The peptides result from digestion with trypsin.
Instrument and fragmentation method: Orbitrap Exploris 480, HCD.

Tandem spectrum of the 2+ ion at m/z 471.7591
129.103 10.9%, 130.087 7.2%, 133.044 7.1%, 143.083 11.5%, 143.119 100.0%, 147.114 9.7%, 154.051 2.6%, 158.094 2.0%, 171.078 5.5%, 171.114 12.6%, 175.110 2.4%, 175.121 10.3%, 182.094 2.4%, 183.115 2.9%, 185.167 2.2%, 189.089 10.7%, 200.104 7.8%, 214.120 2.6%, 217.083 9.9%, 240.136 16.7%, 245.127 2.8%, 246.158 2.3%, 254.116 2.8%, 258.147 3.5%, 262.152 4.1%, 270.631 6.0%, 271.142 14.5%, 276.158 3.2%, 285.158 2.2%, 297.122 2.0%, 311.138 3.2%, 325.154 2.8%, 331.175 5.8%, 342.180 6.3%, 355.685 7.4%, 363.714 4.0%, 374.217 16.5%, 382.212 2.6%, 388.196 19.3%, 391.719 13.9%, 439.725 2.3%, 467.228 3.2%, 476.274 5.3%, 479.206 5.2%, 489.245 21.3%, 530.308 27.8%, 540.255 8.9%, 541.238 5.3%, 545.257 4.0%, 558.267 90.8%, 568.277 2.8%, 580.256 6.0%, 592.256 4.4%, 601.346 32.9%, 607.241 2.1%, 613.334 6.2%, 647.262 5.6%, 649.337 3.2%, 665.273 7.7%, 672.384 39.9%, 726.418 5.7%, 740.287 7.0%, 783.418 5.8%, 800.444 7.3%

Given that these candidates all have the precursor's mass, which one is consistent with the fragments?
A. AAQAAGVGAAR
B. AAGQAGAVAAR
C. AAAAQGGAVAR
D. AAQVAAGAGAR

It is A, AAQAAGVGAAR. Matching the b and y ions to the spectrum gives 10 for A, 5 for B, 7 for C and 7 for D.

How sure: 0.99
Identified fragments: 143.083 = b2+; 158.094 = y1-NH3+; 175.121 = y1+; 200.104 = AAG internal; 214.120 = GVG internal; 246.158 = y2+; 254.116 = b3-NH3+; 271.142 = b3+; 285.158 = AGVG internal; 325.154 = b4-NH3+; 342.180 = b4+; 374.217 = y4+; 530.308 = y6+; 601.346 = y7+; 672.384 = y8+; 783.418 = y9-NH3+; 800.444 = y9+